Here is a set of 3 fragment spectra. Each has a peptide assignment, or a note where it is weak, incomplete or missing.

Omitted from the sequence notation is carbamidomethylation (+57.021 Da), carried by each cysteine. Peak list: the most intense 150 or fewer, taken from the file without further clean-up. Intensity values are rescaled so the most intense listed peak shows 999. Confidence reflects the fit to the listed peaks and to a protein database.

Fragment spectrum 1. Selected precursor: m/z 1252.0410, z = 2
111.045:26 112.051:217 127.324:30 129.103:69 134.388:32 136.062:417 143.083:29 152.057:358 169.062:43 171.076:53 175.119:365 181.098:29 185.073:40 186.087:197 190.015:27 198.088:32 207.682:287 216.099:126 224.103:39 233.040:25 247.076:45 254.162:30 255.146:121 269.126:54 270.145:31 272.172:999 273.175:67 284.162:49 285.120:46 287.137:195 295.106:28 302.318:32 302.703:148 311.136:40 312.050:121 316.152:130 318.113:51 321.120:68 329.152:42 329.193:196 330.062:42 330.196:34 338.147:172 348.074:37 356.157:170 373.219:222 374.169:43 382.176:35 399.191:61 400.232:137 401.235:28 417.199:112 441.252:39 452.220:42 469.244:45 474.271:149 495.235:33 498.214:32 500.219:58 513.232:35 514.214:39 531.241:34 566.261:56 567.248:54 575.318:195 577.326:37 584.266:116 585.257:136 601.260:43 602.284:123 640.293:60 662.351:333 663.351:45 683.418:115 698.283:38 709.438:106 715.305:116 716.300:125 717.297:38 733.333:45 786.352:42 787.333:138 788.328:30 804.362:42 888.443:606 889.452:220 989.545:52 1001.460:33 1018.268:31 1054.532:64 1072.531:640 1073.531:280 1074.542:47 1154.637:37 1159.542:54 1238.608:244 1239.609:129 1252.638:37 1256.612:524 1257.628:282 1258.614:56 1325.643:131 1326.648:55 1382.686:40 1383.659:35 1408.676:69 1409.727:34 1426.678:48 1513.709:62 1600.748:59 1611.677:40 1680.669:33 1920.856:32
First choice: ANTSLDMASSTS[+79.9663]PSPSPESTTTPR selected as M+1
Match confidence: 0.95
Fragment annotation: b(2)-NH3 (169.062) | y(1) (175.119) | b(2) (186.087) | NT-H2O internal (198.088) | NT internal (216.099) | DM internal (247.076) | y(2)-H2O (254.162) | y(2)-NH3 (255.146) | b(3)-H2O (269.126) | y(2) (272.172) | y(2)+i (273.175) | b(3) (287.137) | SLD internal (316.152) | DMA internal (318.113) | b(4)-H2O (356.157) | y(3) (373.219) | b(4) (374.169) | TSLD internal (417.199) | b(5)-H2O (469.244) | y(4) (474.271) | y(5) (575.318) | b(6)-H2O (584.266) | b(6)-NH3 (585.257) | b(6) (602.284) | y(6) (662.351) | y(6)+i (663.351) | b(7)-H2O (715.305) | b(7)-NH3 (716.300) | b(7)-NH3+i (717.297) | b(7) (733.333) | b(8)-H2O (786.352) | b(8)-NH3 (787.333) | b(8) (804.362) | y(8) (888.443) | y(8)+i (889.452) | y(10)-H2O (1054.532) | y(10) (1072.531) | y(10)+i (1073.531) | y(10)+2i (1074.542) | y(11) (1159.542) | y(12)-H2O (1238.608) | y(12)-H2O+i (1239.609) | y(12) (1256.612) | y(13)-H3PO4 (1325.643) | y(13)-H3PO4+i (1326.648) | y(14)-H3PO4 (1426.678) | y(15)-H3PO4 (1513.709) | y(16)-H3PO4 (1600.748) | y(15) (1611.677)

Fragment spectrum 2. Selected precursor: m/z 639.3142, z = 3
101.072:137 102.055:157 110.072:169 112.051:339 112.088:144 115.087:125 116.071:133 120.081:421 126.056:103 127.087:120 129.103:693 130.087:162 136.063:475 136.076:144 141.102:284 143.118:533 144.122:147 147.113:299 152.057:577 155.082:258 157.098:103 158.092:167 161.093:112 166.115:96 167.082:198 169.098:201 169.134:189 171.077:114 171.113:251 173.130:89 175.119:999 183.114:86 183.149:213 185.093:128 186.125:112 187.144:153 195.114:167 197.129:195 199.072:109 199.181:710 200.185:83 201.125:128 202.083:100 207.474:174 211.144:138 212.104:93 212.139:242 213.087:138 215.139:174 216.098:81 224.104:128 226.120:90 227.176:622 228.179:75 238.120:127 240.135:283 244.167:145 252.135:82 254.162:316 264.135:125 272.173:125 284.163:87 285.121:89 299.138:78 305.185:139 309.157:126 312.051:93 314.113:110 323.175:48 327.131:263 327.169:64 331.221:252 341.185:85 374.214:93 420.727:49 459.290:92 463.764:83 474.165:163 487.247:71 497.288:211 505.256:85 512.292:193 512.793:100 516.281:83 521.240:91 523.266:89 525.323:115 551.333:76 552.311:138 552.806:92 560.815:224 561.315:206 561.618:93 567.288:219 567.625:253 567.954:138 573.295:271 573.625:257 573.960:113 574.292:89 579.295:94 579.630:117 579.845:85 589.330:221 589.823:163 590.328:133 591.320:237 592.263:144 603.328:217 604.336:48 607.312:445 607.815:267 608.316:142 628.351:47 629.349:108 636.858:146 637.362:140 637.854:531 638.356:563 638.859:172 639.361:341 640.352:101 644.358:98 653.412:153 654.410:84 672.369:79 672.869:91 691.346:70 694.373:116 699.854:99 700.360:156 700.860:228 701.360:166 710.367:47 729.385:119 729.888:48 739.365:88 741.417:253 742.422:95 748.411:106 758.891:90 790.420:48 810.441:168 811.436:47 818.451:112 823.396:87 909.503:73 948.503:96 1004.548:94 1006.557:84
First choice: GSLTNS[+79.9663]PGPPPGLVGGDRR selected as M+2
Match confidence: 0.60
Fragment annotation: immonium R-NH3 (112.088) | y(1)-NH3 (158.092) | y(2)²⁺ (166.115) | y(1) (175.119) | b(3)-H2O (240.135) | y(4)²⁺ (252.135) | y(2) (331.221) | b(4)-H2O (341.185) | y(9)²⁺ (463.764) | y(10)²⁺ (512.292) | y(10)²⁺+i (512.793) | y(11)-NH3²⁺ (552.311) | y(11)²⁺ (560.815) | y(11)²⁺+i (561.315) | y(12)²⁺ (589.330) | y(13)-NH3²⁺ (629.349) | y(14)-H3PO4²⁺ (672.369) | y(14)-H3PO4²⁺+i (672.869) | y(15)-H3PO4²⁺ (729.385) | y(15)-H3PO4²⁺+i (729.888) | y(9)-NH3 (909.503) | y(10)-NH3 (1006.557)

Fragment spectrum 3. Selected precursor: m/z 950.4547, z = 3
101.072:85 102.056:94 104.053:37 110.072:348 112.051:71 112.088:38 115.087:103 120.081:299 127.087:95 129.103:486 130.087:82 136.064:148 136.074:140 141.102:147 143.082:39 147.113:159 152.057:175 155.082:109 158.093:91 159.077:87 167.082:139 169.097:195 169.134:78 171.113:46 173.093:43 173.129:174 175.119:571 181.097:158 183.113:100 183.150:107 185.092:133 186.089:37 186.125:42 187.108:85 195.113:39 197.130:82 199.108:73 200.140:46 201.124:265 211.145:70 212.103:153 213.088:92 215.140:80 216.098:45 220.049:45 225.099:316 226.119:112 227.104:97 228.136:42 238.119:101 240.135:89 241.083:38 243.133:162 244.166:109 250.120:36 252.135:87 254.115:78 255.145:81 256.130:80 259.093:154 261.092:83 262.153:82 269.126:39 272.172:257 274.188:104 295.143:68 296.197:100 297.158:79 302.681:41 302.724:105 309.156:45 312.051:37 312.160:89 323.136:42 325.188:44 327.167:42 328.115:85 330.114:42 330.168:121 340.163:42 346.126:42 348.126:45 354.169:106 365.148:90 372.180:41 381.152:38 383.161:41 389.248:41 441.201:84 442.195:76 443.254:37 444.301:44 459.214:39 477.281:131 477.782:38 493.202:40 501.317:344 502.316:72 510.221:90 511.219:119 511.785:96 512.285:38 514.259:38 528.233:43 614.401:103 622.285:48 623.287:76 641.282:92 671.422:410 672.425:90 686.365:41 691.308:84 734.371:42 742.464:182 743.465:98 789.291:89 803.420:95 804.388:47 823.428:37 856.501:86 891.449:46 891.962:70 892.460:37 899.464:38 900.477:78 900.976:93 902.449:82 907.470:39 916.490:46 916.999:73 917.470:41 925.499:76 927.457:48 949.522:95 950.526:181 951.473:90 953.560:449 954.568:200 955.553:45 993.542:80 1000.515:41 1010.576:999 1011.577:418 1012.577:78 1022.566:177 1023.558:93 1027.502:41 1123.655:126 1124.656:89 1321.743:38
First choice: ISIEESMEPASADS[+79.9663]PTLGPNAGLGGLVR selected as M+1
Match confidence: 0.65
Alternative assignments: ISIEES[+79.9663]MEPASADSPTLGPNAGLGGLVR selected as M+1 [0.10]; ISIEESMEPAS[+79.9663]ADSPTLGPNAGLGGLVR selected as M+1 [0.05]
Fragment annotation (best match): immonium E (102.056) | immonium M (104.053) | immonium R-NH3 (112.088) | y(1)-NH3 (158.093) | a(2) (173.129) | y(1) (175.119) | b(2)-H2O (183.113) | b(2) (201.124) | GLG internal (228.136) | PAS-H2O internal (238.119) | PAS internal (256.130) | GPN internal (269.126) | y(2) (274.188) | b(3)-H2O (296.197) | PASA internal (327.167) | EES-H2O internal (328.115) | ESM-H2O internal (330.114) | SIE internal (330.168) | GPNA internal (340.163) | EES internal (346.126) | ESM internal (348.126) | IEE-H2O internal (354.169) | IEE internal (372.180) | PASAD internal (442.195) | b(4) (443.254) | y(10)²⁺ (477.281) | y(10)²⁺+i (477.782) | y(5) (501.317) | y(5)+i (502.316) | y(6) (614.401) | y(7) (671.422) | y(7)+i (672.425) | y(8) (742.464) | y(8)+i (743.465) | y(9) (856.501) | y(20)-H3PO4²⁺ (916.490) | y(20)-H3PO4²⁺+i (916.999) | precursor-H3PO4³⁺ (917.470) | y(10) (953.560) | y(10)+i (954.568) | y(11)-NH3 (993.542) | y(11) (1010.576) | y(11)+i (1011.577) | y(11)+2i (1012.577) | y(12) (1123.655) | y(12)+i (1124.656)

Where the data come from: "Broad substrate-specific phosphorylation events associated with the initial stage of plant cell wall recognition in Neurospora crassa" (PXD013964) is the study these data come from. This one is from Neurospora crassa. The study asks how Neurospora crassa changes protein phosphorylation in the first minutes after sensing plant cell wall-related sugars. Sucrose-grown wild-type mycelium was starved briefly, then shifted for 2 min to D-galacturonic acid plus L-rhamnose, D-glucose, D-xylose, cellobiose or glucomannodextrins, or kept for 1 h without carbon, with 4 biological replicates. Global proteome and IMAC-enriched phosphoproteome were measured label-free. Proteins were proteolysed with trypsin. MS/MS acquired on Q Exactive.